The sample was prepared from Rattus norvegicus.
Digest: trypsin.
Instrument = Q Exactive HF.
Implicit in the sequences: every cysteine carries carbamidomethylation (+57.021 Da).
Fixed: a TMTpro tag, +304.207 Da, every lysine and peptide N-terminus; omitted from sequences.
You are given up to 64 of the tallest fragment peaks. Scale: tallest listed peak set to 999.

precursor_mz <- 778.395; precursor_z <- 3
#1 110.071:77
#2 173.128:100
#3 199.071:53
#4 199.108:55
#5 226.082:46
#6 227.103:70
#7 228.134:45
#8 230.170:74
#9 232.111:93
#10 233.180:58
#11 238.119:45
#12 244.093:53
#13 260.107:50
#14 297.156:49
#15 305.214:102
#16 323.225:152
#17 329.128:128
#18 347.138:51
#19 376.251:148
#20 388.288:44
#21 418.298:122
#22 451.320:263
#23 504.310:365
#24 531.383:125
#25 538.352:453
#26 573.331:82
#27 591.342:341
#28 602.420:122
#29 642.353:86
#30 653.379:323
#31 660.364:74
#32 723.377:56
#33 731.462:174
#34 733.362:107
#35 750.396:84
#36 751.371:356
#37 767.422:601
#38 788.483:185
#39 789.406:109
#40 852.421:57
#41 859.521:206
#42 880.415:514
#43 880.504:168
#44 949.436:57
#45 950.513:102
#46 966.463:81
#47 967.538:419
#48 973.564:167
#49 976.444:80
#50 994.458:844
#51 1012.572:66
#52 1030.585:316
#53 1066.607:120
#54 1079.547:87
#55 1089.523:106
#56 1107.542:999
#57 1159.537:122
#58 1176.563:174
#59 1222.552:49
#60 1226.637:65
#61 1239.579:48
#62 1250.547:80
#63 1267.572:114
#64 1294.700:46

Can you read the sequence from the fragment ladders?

A precursor at m/z 778.395 with charge 3+ means a neutral mass of 2332.163 Da.

With water plus a proton (19.018) as the starting point, the y ladder from the C-terminus reads:
y1 451.320: +432.302 = K(+304.21)
y2 538.352: +87.032 = S
y3 653.379: +115.027 = D
y4 767.422: +114.043 = N
y5 880.504: +113.082 = L/I
y6 967.538: +87.034 = S
y7 1066.607: +99.069 = V
y8 1226.637: +160.030 = C(+57.02)
Gap between the last y ion and the whole peptide (MH+): 1106.53 = an unassigned stretch

b ladder as read from the N-terminus, with a proton (1.007) as the base:
b1 376.251: +375.244 = A with the terminal +304.21
b2 504.310: +128.059 = Q
b3 591.342: +87.032 = S
b4 751.371: +160.029 = C(+57.02)
b5 880.415: +129.044 = E
b6 994.458: +114.043 = N
b7 1107.542: +113.084 = L/I
b8 1267.572: +160.030 = C(+57.02)

The matching sequence is AQSCENLCVSLNDSK, which has a calculated mass of 2332.165 Da. These steps cannot tell L from I.

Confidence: very high
Ions assigned: y(1) (451.320), y(2) (538.352), y(3) (653.379), y(4) (767.422), y(5) (880.504), y(6) (967.538), y(7) (1066.607), y(8) (1226.637), b(1) (376.251), b(2) (504.310), b(3) (591.342), b(4) (751.371), b(5) (880.415), b(6) (994.458), b(7) (1107.542), b(8) (1267.572), y(4)-NH3 (750.396), y(6)-NH3 (950.513), b(3)-H2O (573.331), b(4)-H2O (733.362), b(6)-H2O (976.444), b(7)-H2O (1089.523), b(8)-NH3 (1250.547), a(4) (723.377), a(5) (852.421), a(6) (966.463), a(7) (1079.547), a(8) (1239.579), internal EN-H2O (226.082), internal NL (228.134), internal CV-CO (232.111), internal EN (244.093), internal CV (260.107), internal CVS-H2O (329.128), internal CVS (347.138), cleaved tag (305.214)